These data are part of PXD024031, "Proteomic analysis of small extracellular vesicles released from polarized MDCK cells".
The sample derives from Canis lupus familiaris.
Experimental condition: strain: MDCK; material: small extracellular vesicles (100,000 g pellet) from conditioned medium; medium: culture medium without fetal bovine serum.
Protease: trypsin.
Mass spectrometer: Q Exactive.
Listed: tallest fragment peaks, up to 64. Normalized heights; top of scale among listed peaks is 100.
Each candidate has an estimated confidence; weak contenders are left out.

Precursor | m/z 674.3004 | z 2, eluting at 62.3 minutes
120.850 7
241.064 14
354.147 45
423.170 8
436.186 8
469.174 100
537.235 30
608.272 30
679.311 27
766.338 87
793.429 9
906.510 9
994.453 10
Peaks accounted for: 241.064 = b2; 354.147 = b3; 436.186 = y3; 469.174 = b4; 537.235 = y4; 608.272 = y5; 679.311 = y6; 766.338 = y7; 994.453 = y9
Peptide call: C[+39.9949]PIDLSAATC[+57.0215]EK
Chance of being right: 0.75